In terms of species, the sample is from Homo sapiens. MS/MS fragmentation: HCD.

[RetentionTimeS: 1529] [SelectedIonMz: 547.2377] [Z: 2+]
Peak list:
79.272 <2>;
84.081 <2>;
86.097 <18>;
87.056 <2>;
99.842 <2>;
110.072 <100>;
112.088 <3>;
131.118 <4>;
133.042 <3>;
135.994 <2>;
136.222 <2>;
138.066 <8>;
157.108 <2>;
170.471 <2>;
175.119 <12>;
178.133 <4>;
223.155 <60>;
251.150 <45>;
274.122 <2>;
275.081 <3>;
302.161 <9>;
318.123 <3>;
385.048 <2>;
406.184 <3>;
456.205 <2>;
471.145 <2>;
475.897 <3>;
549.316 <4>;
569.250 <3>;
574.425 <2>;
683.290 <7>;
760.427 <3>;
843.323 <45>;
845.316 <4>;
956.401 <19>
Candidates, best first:
* HLC[+57.0215]NYAC[+57.0215]R (prob. 99%)
Elemental formula: C44H68N16O13S2 | Calculated mass: 1092.4593 Da | Species: Homo sapiens | Observed mass: 1092.461 Da | Order not fixed by the main ion series: A6-C7
Assignments:
y1	175.119
y3	406.184
y4	569.250
y5	683.290
y6	843.323
y7	956.401
b2	251.150
y1-H2O	157.108
y2-NH3	318.123
a2	223.155
int LC[+57.0215]	274.122
int C[+57.0215]N	275.081
L/I immonium	86.097
N immonium	87.056
H immonium	110.072
R-NH3 immonium	112.088
C(cam) immonium	133.042